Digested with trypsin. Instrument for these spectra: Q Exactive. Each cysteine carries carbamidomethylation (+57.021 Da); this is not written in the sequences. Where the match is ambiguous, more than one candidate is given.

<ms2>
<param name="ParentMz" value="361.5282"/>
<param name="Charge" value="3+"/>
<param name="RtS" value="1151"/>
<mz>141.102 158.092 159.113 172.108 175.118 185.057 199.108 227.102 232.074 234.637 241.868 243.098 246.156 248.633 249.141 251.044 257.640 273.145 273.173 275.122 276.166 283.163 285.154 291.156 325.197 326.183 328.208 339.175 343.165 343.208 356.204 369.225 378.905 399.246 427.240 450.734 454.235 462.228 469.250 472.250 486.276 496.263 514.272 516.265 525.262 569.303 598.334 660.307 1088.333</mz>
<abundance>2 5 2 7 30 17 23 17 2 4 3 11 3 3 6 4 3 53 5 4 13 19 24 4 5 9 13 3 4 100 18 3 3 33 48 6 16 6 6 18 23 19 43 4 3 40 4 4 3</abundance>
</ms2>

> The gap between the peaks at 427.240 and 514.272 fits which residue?
That is a gap of 87.032, so it matches serine (S) (residue mass 87.032).

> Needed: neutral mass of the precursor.
Evaluating 3 × (m/z − 1.00728) gives 1081.563 Da.

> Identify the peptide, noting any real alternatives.
RGAAASPEPAR 0.99

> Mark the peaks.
{"158.09": "y1-NH3", "172.11": "y3^2+", "175.12": "y1", "199.11": "internal PE-CO", "227.10": "internal PE", "246.16": "y2", "248.63": "b6-H2O^2+", "257.64": "b6^2+", "285.15": "y5^2+", "325.20": "y3-H2O", "326.18": "y3-NH3", "328.21": "a4", "339.18": "b4-NH3", "343.21": "y3", "356.20": "b4", "399.25": "a5", "427.24": "b5", "454.24": "y4-H2O", "472.25": "y4", "486.28": "a6", "496.26": "b6-H2O", "514.27": "b6", "569.30": "y5"}